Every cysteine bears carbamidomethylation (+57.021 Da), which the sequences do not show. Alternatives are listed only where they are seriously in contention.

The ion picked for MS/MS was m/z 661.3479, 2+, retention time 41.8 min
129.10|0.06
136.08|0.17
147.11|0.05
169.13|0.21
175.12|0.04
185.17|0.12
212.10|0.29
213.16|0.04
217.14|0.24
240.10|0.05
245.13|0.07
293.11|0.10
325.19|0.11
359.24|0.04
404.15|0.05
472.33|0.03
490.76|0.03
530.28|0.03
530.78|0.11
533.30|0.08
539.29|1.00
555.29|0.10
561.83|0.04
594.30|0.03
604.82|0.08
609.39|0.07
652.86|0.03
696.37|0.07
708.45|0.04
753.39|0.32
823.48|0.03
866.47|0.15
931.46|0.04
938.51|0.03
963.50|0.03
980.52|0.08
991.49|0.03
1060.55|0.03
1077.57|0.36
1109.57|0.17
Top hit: LMPNIGYGSNKK - secure, 99%
PTMs: none | Elemental formula: C58H96N16O17S | Monoisotopic mass: 1320.6860 Da | Matched intensity: 70% | Source protein: Large ribosomal subunit protein eL32 (RPL32, P62910) | Position in protein: 54-65
Assigned peaks: y1-H2O = 129.10; imm. Y = 136.08; y1 = 147.11; int. PN = 212.10; a2 = 217.14; b2 = 245.13; int. PNI = 325.19; y9^2+ = 490.76; y10-H2O^2+ = 530.28; y10-NH3^2+ = 530.78; y5 = 533.30; y10^2+ = 539.29; y6 = 696.37; y7 = 753.39; y8 = 866.47; y9-NH3 = 963.50; y9 = 980.52; y10-NH3 = 1060.55; y10 = 1077.57

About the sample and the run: The sample under study is from Homo sapiens. Precursor fragmentation: HCD.